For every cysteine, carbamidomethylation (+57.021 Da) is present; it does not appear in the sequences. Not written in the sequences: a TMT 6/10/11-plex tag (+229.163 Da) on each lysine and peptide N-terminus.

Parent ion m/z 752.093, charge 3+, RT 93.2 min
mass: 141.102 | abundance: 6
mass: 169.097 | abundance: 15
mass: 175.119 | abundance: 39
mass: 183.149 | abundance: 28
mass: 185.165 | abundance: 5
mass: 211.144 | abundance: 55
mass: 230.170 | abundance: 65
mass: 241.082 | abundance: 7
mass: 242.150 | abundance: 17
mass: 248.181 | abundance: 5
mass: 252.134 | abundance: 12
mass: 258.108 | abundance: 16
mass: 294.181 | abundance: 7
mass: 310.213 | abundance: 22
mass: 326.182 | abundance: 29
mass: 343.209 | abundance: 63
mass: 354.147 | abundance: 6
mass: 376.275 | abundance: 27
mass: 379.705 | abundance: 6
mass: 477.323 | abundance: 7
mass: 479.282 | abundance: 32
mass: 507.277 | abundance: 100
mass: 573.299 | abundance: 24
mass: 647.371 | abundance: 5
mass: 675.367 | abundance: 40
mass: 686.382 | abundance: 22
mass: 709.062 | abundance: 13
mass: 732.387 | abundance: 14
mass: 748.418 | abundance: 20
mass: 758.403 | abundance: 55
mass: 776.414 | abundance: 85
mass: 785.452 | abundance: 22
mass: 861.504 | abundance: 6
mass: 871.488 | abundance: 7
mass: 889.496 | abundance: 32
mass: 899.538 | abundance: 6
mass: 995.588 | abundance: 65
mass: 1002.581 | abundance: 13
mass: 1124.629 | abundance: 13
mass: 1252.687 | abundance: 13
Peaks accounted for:
- internal-PA-CO, 141.102
- internal-PA, 169.097
- y1, 175.119
- internal-PL-CO, 183.149
- internal-PL, 211.144
- cleaved tag, 230.170
- internal-IQ, 242.150
- internal-QE, 258.108
- internal-PLV, 310.213
- y3-NH3, 326.182
- y3, 343.209
- a2, 479.282
- b2, 507.277
- y5, 573.299
- a4, 647.371
- b4, 675.367
- y6, 686.382
- a5, 748.418
- b5-H2O, 758.403
- b5, 776.414
- y7, 785.452
- a6, 861.504
- b6-H2O, 871.488
- b6, 889.496
- y9, 995.588
- b7, 1002.581
- y10, 1124.629
- y11, 1252.687
Assignment: NYPATIIQEPLVLTEPAR (near certain)
Modifications: only the fixed ones; Molecular formula: C100[13C]4H169N24[15N]O30; Explained intensity: 89%; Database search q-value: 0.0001; Taxon: Mus musculus; Order not fixed by the main ion series: N1-Y2, P3-A4, P10-L11, T14-E15, P16-A17

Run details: Sample origin: Mus musculus. Conditions of this sample: material: liver. Cleavage enzyme: trypsin. Acquired on Q Exactive HF.